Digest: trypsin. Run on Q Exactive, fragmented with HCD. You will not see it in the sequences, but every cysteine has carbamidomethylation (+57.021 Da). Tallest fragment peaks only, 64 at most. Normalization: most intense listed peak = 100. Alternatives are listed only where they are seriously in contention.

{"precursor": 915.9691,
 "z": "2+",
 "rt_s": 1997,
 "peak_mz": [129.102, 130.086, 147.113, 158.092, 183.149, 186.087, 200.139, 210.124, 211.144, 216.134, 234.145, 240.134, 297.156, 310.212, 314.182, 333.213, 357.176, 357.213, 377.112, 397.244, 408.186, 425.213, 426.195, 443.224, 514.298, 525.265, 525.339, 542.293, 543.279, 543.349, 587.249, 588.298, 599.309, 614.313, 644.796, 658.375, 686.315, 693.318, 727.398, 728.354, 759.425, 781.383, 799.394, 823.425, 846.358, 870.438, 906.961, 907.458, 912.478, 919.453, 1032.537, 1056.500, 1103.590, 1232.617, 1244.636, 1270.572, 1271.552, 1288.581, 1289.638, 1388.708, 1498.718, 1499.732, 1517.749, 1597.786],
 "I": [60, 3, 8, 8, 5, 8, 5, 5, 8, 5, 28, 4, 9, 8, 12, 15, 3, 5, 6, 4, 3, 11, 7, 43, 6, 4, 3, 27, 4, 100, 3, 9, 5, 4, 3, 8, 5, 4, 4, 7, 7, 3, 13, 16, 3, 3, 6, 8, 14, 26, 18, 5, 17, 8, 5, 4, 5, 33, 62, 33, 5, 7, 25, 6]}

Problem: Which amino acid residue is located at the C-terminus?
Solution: The residue is lysine (K).

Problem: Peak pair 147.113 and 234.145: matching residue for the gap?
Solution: With a residue mass of 87.032, serine (S) matches the gap of 87.032.

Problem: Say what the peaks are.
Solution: 147.11 (y1 +K), 234.15 (y2 +S), 333.21 (y3 +V), 543.35 (y5 +PL), 658.38 (y6 +D), 759.43 (y7 +T), 919.45 (y8 +C), 1032.54 (y9 +I), 1232.62 (y11 +EA), 1289.64 (y12 +G), 1388.71 (y13 +V), 1517.75 (y14 +E), 823.43 (y15 2+ +K), 186.09 (b2 +NA), 314.18 (b3 +K), 443.22 (b4 +E), 542.29 (b5 +V), 599.31 (b6 +G), 728.35 (b7 +E), 799.39 (b8 +A), 912.48 (b9 +I), 1288.58 (b12 +CTD), 644.80 (b12 2+), 693.32 (b13 2+ +P), 1498.72 (b14 +L), 1597.79 (b15 +V), 129.10 (y1-H2O), 130.09 (y1-NH3), 216.13 (y2-H2O), 525.34 (y5-H2O), 1499.73 (y14-H2O), 297.16 (b3-NH3), 425.21 (b4-H2O), 426.20 (b4-NH3), 525.27 (b5-NH3), 781.38 (b8-H2O), 1270.57 (b12-H2O), 1271.55 (b12-NH3), 158.09 (a2), 514.30 (a5), 906.96 (precursor-H2O 2+), 907.46 (precursor-NH3 2+), 183.15 (int(PL-CO)), 200.14 (int(AK)), 211.14 (int(PL)), 310.21 (int(PLV)), 357.18 (int(VGEA)), 357.21 (int(KEV)), 377.11 (int(CTD)), 397.24 (int(PLVS))

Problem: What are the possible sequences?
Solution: NAKEVGEAICTDPLVSK (99%)

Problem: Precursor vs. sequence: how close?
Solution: The deviation from the calculated m/z of 915.9669 is +2.4 ppm.

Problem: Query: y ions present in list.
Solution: y1, y2, y3, y5, y6, y7, y8, y9, y11, y12, y13, y14 and y15.

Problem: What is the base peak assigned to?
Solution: What appears at m/z 543.349 is y5, namely the last 5 residues (PLVSK), charge 1+.